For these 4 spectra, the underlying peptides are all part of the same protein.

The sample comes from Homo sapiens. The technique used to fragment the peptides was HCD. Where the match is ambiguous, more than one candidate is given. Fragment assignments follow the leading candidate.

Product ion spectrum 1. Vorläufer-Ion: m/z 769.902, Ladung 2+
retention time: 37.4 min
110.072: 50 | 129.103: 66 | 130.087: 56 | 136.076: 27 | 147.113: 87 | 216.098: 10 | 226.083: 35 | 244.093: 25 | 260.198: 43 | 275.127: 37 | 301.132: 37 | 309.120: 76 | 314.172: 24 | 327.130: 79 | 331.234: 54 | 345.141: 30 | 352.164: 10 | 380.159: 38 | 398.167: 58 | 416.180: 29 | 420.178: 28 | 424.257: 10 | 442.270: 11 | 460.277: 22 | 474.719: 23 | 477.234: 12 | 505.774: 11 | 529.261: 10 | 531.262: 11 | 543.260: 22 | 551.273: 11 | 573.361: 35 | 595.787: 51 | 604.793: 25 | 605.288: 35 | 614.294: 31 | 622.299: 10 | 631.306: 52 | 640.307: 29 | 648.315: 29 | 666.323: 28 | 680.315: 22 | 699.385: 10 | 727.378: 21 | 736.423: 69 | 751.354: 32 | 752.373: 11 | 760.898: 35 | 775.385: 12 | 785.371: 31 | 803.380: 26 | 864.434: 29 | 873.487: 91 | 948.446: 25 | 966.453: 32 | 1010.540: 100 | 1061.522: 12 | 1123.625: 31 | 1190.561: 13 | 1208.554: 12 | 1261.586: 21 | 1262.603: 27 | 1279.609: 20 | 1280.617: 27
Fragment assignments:
147.11 y1 +K
260.20 y2 +L
331.23 y3 +A
460.28 y4 +E
573.36 y5 +L
736.42 y6 +Y
873.49 y7 +H
1010.54 y8 +H
505.77 y8^2
1123.63 y9 +I
244.09 b2 +EN
345.14 b3 +T
416.18 b4 +A
529.26 b5 +I
666.32 b6 +H
803.38 b7 +H
966.45 b8 +Y
604.79 b10^2 +LE
1279.61 b11 +A
640.31 b11^2
129.10 y1-18
130.09 y1-17
442.27 y4-18
226.08 b2-18
327.13 b3-18
398.17 b4-18
648.32 b6-18
785.37 b7-18
948.45 b8-18
474.72 b8-18^2
1061.52 b9-18
531.26 b9-18^2
1190.56 b10-18
595.79 b10-18^2
1261.59 b11-18
631.31 b11-18^2
216.10 a2
775.39 a7
760.90 parent-18^2
275.13 HH internal
301.13 HY internal
314.17 LEA internal
477.23 YLEA internal
543.26 HYLE internal
551.27 IHHY internal
110.07 imm H
136.08 imm Y
1280.62 b11 iso1
Potential peptides:
1. ENTAIHHYLEALK (prob. 99%)

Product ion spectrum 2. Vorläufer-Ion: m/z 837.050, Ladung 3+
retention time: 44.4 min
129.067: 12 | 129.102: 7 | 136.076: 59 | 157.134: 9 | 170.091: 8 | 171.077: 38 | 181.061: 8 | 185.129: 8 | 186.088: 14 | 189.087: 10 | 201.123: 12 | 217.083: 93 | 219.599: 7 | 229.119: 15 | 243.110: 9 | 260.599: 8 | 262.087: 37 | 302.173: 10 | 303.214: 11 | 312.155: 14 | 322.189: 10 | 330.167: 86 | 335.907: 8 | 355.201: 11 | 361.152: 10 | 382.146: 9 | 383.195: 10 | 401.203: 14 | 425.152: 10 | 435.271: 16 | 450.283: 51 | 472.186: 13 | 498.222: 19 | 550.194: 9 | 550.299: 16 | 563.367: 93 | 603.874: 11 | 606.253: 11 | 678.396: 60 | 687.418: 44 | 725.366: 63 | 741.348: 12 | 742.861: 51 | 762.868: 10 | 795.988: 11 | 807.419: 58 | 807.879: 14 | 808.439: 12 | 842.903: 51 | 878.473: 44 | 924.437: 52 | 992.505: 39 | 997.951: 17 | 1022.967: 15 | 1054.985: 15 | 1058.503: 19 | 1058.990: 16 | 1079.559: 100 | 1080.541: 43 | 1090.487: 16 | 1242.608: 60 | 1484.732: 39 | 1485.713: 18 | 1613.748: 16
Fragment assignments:
303.21 y2 +RK
450.28 y3 +F
563.37 y4 +I
678.40 y5 +D
878.47 y7 +AE
992.51 y8 +N
1079.56 y9 +S
1242.61 y10 +Y
1484.73 y13 +GGQ
742.86 y13^2
1613.75 y14 +E
842.90 y15^2 +A
924.44 y16^2 +Y
997.95 y17^2 +M(+15.99)
1054.99 y18^2 +N
1090.49 y19^2 +A
217.08 b2 +TD
330.17 b3 +L
401.20 b4 +A
129.10 y1-18
312.16 b3-18
383.20 b4-18
498.22 b5-17
189.09 a2
302.17 a3
157.13 LA-28 internal
185.13 LA internal
186.09 AN internal
201.12 DL-28 internal
229.12 DL internal
243.11 GGQ internal
262.09 NM(+15.99) internal
382.15 M(+15.99)YA internal
425.15 NM(+15.99)Y internal
136.08 imm Y
Potential peptides:
1. TDLANM(+15.99)YAEGGQYSNAEDIFRK (prob. 99%)

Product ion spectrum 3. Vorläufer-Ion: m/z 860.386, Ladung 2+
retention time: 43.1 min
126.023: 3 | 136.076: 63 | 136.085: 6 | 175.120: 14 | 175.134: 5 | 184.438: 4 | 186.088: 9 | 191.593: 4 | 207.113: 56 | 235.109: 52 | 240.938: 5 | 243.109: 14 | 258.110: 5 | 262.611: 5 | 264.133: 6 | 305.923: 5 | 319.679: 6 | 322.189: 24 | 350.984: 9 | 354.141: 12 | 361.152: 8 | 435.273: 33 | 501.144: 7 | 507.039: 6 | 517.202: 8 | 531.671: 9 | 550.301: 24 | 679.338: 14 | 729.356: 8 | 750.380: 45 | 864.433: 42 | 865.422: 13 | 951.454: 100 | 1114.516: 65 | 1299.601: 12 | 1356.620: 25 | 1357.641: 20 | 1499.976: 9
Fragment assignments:
175.12 y1 +R
322.19 y2 +F
435.27 y3 +I
550.30 y4 +D
679.34 y5 +E
750.38 y6 +A
864.43 y7 +N
951.45 y8 +S
1114.52 y9 +Y
1299.60 y11 +GQ
1356.62 y12 +G
235.11 b2 +YA
207.11 a2
186.09 GQ internal
243.11 GGQ internal
258.11 AEG internal
136.08 imm Y
Potential peptides:
1. YAEGGQYSNAEDIFR (prob. 99%)

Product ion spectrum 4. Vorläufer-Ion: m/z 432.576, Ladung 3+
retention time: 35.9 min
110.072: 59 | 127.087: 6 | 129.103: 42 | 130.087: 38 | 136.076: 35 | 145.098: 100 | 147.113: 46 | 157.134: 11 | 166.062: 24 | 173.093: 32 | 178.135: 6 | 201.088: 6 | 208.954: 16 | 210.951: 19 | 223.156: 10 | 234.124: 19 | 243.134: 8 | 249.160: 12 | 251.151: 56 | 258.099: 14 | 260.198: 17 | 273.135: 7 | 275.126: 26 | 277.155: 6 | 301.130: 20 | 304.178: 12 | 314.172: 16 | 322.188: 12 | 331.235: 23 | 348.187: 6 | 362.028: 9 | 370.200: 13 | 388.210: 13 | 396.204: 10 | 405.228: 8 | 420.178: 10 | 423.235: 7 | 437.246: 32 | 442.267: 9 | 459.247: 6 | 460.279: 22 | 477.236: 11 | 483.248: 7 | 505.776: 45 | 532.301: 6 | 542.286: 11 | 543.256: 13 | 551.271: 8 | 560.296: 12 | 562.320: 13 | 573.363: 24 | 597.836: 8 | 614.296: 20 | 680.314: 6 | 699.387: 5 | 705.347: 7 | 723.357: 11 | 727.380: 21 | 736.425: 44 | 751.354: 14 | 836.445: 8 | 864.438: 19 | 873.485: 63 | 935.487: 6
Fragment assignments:
147.11 y1 +K
260.20 y2 +L
331.24 y3 +A
460.28 y4 +E
573.36 y5 +L
736.43 y6 +Y
873.49 y7 +H
437.25 y7^2
505.78 y8^2 +H
562.32 y9^2 +I
597.84 y10^2 +A
173.09 b2 +TA
423.24 b4 +IH
560.30 b5 +H
723.36 b6 +Y
836.45 b7 +L
483.25 b8^2 +E
129.10 y1-18
130.09 y1-17
442.27 y4-18
405.23 b4-18
542.29 b5-18
705.35 b6-18
145.10 a2
532.30 a5
201.09 EA internal
223.16 IH-28 internal
243.13 LE internal
249.16 YL-28 internal
251.15 IH internal
273.14 HY-28 internal
275.13 HH internal
277.16 YL internal
301.13 HY internal
314.17 LEA internal
322.19 AIH internal
388.21 IHH internal
459.25 AIHH internal
477.24 YLEA internal
543.26 HYLE internal
551.27 IHHY internal
110.07 imm H
136.08 imm Y
Potential peptides:
1. TAIHHYLEALK (prob. 99%)

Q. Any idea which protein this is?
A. Interferon-induced protein with tetratricopeptide repeats 5 (IFIT5, Q13325).

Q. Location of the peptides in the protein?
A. TDLANMYAEGGQYSNAEDIFRK (342-363), YAEGGQYSNAEDIFR (348-362), ENTAIHHYLEALK (393-405), TAIHHYLEALK (395-405).

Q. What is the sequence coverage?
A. The coverage comes to 35 of 482 residues, or 7%.